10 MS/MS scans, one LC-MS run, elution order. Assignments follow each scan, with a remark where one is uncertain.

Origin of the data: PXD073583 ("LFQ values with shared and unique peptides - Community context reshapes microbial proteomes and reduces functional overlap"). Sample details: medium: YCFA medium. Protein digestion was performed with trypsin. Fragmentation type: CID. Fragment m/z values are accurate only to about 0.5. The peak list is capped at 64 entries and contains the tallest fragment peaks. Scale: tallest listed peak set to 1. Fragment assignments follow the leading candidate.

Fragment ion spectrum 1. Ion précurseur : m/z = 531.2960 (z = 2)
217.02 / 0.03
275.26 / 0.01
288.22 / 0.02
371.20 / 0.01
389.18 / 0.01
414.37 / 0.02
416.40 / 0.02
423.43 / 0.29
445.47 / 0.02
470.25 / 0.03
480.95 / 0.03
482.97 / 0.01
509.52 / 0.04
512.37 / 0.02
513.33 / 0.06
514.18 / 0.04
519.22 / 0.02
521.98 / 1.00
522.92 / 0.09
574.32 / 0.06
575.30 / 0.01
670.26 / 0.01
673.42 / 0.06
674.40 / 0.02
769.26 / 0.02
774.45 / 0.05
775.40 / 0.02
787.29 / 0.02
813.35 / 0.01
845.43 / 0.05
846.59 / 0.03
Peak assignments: 217.02 b2, 389.18 b4, 414.37 y8-H2O++, 423.43 y8++, 445.47 y4, 470.25 b5-H2O, 480.95 y9++, 521.98 parent-H2O++, 574.32 y5, 575.30 y5 isotope, 670.26 b7-H2O, 673.42 y6, 674.40 y6 isotope, 769.26 b8-H2O, 774.45 y7, 775.40 y7 isotope, 787.29 b8, 845.43 y8, 846.59 y8 isotope
Peptide matches:
1. TDATVEAVKK - confident
PTMs: none
Elemental formula: C45H80N12O17
Explained intensity: 83%

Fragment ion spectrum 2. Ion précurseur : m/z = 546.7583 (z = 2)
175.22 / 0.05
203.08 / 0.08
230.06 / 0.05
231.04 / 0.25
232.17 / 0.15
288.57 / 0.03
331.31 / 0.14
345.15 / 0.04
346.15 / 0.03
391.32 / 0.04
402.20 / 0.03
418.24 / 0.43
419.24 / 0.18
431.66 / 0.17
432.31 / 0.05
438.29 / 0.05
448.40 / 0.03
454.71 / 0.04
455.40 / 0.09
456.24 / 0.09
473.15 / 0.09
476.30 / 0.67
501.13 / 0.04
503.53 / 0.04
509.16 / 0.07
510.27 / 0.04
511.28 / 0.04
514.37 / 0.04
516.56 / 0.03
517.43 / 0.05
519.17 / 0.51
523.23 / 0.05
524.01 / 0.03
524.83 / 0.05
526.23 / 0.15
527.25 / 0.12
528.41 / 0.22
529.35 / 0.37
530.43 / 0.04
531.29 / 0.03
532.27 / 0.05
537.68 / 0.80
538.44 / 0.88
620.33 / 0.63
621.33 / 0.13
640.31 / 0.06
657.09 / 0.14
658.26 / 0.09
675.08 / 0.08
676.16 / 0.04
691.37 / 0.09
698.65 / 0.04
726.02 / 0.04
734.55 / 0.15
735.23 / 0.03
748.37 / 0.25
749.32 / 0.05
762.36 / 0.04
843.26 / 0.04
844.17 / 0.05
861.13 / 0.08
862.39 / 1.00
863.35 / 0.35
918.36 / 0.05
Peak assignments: 175.22 y1, 230.06 b2, 232.17 y2, 331.31 y3, 345.15 b3, 402.20 b4, 418.24 y4, 432.31 y9++, 473.15 b5, 526.23 b6-H2O, 532.27 y5-NH3, 537.68 parent-H2O++, 620.33 y6, 621.33 y6 isotope, 691.37 y7, 748.37 y8, 749.32 y8 isotope, 762.36 b8, 918.36 b10
Peptide matches:
1. TQN[Deamidated]GAAMSVGR - likely
2. TQ[Deamidated]NGAAMSVGR - unlikely
These differ only in where the modification sits.

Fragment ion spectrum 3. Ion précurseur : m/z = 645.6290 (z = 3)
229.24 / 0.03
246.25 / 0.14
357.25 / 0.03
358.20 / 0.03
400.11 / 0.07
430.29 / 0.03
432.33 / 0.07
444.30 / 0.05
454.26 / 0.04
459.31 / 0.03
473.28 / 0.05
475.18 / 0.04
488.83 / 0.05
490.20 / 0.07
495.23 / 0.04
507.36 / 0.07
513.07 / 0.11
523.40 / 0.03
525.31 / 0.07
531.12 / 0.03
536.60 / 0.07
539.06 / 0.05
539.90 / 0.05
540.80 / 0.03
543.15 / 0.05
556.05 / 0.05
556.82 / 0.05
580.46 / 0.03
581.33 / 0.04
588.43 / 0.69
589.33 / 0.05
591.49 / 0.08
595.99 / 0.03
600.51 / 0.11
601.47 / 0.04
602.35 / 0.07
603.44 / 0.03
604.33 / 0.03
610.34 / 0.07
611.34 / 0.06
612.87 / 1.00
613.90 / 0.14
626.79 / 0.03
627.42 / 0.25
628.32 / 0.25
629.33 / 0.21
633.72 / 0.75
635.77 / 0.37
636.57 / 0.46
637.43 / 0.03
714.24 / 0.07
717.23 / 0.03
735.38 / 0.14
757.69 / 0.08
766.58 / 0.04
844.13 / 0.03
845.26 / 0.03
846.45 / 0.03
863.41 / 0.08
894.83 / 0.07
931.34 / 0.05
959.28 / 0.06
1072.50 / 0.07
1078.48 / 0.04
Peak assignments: 459.31 b4, 488.83 y9++, 490.20 y4, 595.99 y11++, 600.51 b11++, 735.38 y7, 863.41 y8, 959.28 b9, 1072.50 b10
Peptide matches:
1. NN[Deamidated]QTGNDVDIQGSTSQQK - unlikely
2. NNQ[Deamidated]TGNDVDIQGSTSQQK - unlikely
3. N[Deamidated]NQTGNDVDIQGSTSQQK - unlikely
4. NNQTGN[Deamidated]DVDIQGSTSQQK - unlikely
These differ only in where the modification sits.

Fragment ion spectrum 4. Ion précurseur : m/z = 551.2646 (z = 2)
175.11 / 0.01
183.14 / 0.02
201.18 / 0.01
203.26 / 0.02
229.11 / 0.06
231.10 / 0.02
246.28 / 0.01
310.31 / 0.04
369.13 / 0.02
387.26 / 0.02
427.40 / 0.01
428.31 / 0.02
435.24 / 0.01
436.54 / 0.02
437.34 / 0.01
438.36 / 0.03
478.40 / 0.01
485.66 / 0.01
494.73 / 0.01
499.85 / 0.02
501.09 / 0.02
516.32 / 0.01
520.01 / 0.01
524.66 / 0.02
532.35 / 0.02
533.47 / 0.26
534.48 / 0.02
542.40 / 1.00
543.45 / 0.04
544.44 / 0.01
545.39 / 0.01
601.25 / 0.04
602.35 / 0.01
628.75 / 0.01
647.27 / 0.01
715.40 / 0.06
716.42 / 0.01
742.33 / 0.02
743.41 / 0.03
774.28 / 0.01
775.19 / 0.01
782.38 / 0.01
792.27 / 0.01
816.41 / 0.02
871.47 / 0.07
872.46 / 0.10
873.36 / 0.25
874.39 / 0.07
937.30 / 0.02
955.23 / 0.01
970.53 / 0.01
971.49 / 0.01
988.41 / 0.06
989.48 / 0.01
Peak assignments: 229.11 b2, 310.31 y2, 438.36 y3, 542.40 parent-H2O++, 601.25 y4, 602.35 y4 isotope, 715.40 y5, 716.42 y5 isotope, 873.36 y7, 874.39 y7 isotope, 937.30 b8-H2O, 988.41 y8, 989.48 y8 isotope
Peptide matches:
1. IN[Deamidated]GTNYQYK - confident
PTMs: deamidation on N2
Elemental formula: C49H72N12O17
Explained intensity: 62%

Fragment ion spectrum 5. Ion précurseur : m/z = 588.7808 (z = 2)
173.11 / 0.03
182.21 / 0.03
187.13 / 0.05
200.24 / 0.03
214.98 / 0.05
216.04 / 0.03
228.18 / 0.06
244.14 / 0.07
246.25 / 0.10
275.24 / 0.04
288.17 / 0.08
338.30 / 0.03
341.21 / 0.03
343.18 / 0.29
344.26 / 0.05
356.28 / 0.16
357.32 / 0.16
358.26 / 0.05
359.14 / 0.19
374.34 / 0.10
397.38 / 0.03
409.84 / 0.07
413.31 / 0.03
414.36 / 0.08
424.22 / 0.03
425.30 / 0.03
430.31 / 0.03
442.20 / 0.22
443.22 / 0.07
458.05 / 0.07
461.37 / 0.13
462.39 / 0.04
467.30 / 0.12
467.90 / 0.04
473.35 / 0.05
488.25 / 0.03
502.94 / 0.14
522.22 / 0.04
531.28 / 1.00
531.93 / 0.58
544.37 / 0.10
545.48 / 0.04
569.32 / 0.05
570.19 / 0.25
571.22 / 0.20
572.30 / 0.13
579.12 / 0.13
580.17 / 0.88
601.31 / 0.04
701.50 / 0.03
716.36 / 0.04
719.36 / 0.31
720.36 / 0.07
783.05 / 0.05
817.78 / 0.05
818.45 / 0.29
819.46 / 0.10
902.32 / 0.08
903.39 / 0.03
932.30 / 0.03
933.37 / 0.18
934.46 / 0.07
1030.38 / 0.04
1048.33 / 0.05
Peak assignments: 173.11 b2, 244.14 b3, 275.24 y2, 341.21 b4-H2O, 359.14 b4, 409.84 y6++, 461.37 y3, 462.39 y3 isotope, 467.30 y7++, 502.94 y8++, 531.28 y9++, 569.32 b6-H2O, 570.19 b6-NH3, 580.17 parent-H2O++, 716.36 b7, 719.36 y5, 720.36 y5 isotope, 818.45 y6, 819.46 y6 isotope, 902.32 b8, 903.39 b8 isotope, 933.37 y7, 934.46 y7 isotope, 1030.38 b9
Peptide matches:
1. N[Deamidated]GADVEEWKK - confident
PTMs: deamidation on N1
Elemental formula: C51H77N13O19
Explained intensity: 55%

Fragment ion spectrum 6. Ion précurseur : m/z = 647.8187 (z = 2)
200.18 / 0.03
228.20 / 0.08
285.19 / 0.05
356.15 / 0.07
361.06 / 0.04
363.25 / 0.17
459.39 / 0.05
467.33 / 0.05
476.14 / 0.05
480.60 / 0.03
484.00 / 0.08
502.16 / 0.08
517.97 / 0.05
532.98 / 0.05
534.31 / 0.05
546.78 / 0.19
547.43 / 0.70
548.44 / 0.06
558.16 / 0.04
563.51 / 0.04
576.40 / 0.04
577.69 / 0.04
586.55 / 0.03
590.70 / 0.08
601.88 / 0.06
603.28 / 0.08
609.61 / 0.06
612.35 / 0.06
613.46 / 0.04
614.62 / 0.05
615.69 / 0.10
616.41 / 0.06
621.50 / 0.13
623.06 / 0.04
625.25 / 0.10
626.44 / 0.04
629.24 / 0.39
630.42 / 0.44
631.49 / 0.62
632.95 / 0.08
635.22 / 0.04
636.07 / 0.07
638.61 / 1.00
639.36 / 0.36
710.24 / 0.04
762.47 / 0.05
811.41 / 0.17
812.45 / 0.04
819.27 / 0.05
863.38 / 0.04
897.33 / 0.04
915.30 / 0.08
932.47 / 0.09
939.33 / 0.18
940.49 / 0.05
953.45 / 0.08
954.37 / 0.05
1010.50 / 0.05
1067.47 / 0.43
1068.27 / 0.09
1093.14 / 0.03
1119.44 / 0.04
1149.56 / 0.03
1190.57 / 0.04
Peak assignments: 200.18 a2, 228.20 b2, 285.19 b3, 356.15 b4, 363.25 y3, 467.33 b5-NH3, 534.31 y10++, 590.70 y11++, 629.24 b6-H2O, 638.61 parent-H2O++, 762.47 b7, 811.41 y7, 812.45 y7 isotope, 819.27 b8, 932.47 b9, 939.33 y8, 940.49 y8 isotope, 1010.50 y9, 1067.47 y10, 1068.27 y10 isotope
Peptide matches:
1. NLGAQYN[Deamidated]GISEK - probable
PTMs: deamidation on N7
Elemental formula: C55H87N15O21
Explained intensity: 41%

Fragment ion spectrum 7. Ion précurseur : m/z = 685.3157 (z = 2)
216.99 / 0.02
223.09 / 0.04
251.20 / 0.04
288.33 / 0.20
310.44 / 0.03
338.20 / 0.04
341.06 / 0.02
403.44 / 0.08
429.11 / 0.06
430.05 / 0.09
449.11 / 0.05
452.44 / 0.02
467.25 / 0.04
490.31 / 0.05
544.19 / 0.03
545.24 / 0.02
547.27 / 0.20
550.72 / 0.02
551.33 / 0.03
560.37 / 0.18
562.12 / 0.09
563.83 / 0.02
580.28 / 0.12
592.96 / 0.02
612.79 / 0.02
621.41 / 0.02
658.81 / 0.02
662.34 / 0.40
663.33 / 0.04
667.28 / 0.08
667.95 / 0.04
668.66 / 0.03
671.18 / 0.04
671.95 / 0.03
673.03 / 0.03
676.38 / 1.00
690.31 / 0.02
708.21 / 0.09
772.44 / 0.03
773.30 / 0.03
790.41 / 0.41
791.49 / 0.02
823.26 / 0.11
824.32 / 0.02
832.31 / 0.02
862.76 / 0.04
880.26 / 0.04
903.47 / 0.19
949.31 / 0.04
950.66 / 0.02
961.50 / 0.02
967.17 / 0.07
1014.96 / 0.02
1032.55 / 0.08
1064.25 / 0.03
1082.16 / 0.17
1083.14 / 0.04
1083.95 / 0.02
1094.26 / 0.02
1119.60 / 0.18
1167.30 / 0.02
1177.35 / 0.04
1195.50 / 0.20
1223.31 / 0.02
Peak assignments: 223.09 a2, 251.20 b2, 288.33 y2, 338.20 b3, 403.44 y3, 449.11 b4-H2O, 467.25 b4, 490.31 y4, 547.27 y5, 551.33 y10-H2O++, 560.37 y10++, 580.28 b5, 662.34 y6, 663.33 y6 isotope, 676.38 parent-H2O++, 690.31 b6-H2O, 708.21 b6, 772.44 y7-H2O, 773.30 y7-NH3, 790.41 y7, 791.49 y7 isotope, 823.26 b7, 824.32 b7 isotope, 880.26 b8, 903.47 y8, 1032.55 y9, 1119.60 y10, 1195.50 b11
Peptide matches:
1. SYSELQN[Deamidated]GSDIR - confident
PTMs: deamidation on N7
Elemental formula: C56H88N16O24
Explained intensity: 75%

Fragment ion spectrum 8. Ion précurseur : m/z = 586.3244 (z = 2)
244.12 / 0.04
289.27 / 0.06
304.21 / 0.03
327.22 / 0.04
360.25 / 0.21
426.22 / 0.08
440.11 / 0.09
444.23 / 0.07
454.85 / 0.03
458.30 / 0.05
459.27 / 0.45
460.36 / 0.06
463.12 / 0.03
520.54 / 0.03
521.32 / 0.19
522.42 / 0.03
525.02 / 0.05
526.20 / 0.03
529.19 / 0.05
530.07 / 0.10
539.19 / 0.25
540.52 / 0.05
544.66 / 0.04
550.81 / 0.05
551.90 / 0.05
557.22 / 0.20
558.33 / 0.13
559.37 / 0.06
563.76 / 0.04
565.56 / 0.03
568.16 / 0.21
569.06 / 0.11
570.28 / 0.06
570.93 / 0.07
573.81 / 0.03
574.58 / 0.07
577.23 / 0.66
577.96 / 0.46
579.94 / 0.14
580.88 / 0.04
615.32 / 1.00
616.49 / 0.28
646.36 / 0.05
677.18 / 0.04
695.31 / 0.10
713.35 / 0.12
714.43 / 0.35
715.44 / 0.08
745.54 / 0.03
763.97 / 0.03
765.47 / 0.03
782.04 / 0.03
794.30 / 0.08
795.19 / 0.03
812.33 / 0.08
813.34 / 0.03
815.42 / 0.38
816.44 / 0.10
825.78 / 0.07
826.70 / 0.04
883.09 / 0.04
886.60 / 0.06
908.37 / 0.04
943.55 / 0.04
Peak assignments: 289.27 y2, 360.25 y3, 440.11 b5-H2O, 458.30 b5, 459.27 y4, 460.36 y4 isotope, 530.07 y11++, 539.19 b6-H2O, 557.22 b6, 558.33 y5, 559.37 y5 isotope, 577.23 parent-H2O++, 615.32 y6, 616.49 y6 isotope, 695.31 b8-H2O, 713.35 b8, 714.43 y7, 715.44 y7 isotope, 812.33 b9, 813.34 b9 isotope, 815.42 y8, 816.44 y8 isotope, 943.55 y10
Peptide matches:
1. LN[Deamidated]GATVGVVANR - confident
PTMs: deamidation on N2
Elemental formula: C49H86N16O17
Explained intensity: 64%

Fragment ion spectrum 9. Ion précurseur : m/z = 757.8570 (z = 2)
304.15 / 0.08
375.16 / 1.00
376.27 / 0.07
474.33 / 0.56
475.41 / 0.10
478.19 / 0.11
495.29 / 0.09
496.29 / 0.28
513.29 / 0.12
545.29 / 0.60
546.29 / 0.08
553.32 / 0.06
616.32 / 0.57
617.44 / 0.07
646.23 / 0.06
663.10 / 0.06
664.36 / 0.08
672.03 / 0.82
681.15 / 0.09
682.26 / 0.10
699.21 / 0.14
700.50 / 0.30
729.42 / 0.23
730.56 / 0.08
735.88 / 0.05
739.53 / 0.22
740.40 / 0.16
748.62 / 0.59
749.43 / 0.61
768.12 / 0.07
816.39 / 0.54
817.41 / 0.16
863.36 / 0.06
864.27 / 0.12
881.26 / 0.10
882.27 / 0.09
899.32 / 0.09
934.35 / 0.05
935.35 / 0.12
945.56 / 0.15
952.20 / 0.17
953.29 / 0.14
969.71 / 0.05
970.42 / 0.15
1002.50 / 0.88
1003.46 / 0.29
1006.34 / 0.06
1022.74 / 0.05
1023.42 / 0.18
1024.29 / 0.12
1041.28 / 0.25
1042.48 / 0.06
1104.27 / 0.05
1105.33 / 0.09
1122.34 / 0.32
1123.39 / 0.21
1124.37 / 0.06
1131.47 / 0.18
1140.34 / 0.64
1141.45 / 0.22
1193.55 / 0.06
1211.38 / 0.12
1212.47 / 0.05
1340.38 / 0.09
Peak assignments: 304.15 y2, 375.16 y3, 376.27 y3 isotope, 474.33 y4, 475.41 y4 isotope, 495.29 b5-H2O, 496.29 b5-NH3, 513.29 b5, 545.29 y5, 546.29 y5 isotope, 553.32 b6-NH3, 616.32 y6, 617.44 y6 isotope, 672.03 y13++, 681.15 b7-H2O, 682.26 b7-NH3, 699.21 b7, 700.50 y14++, 729.42 y7, 730.56 y7 isotope, 748.62 parent-H2O++, 768.12 b8-H2O, 816.39 y8, 817.41 y8 isotope, 881.26 b9-H2O, 899.32 b9, 945.56 y9, 970.42 b10, 1002.50 y10, 1003.46 y10 isotope, 1023.42 b11-H2O, 1024.29 b11-H2O isotope, 1041.28 b11, 1042.48 b11 isotope, 1131.47 y11, 1193.55 b13-H2O
Peptide matches:
1. N[Deamidated]GPNEGESLAAVAER - probable
PTMs: deamidation on N1
Elemental formula: C61H99N19O26
Explained intensity: 69%

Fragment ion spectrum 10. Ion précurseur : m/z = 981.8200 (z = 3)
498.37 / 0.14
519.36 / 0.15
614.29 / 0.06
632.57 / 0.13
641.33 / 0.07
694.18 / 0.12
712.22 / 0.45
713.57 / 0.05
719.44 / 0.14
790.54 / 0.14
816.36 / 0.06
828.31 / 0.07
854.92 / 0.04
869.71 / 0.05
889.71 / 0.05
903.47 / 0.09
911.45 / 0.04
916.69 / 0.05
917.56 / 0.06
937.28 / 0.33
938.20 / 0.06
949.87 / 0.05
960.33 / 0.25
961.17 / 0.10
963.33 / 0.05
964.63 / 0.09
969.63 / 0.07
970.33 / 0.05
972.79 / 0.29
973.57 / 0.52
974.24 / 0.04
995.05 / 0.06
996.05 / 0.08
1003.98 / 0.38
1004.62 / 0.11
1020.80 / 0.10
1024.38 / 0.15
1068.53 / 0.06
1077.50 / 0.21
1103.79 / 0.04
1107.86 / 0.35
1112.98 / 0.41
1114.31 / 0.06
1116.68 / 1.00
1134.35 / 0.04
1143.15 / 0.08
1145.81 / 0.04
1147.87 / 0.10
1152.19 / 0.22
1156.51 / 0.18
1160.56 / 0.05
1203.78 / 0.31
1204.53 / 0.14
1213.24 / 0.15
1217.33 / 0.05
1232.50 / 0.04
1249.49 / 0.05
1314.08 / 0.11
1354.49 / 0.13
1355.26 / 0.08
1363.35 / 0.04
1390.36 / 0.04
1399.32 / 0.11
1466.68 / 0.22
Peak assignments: 519.36 y5, 614.29 y6-H2O, 632.57 y6, 641.33 b6, 712.22 b7, 719.44 y7, 790.54 y8, 903.47 y9, 937.28 b10, 938.20 b10 isotope, 960.33 y19++, 964.63 b20++, 995.05 y20-H2O++, 1003.98 y20++, 1024.38 b11, 1077.50 b22++, 1112.98 b23++, 1116.68 y23++, 1143.15 y24-H2O++, 1147.87 b24-H2O++, 1152.19 y24++, 1156.51 b24++, 1213.24 b25++, 1314.08 b27++, 1390.36 b29-H2O++, 1399.32 b29++
Peptide matches:
1. AAYTSFAPGASPSYGAEQNGLLASLN[Deamidated]SVAK - probable
PTMs: deamidation on N26
Elemental formula: C130H199N33O45
Explained intensity: 57%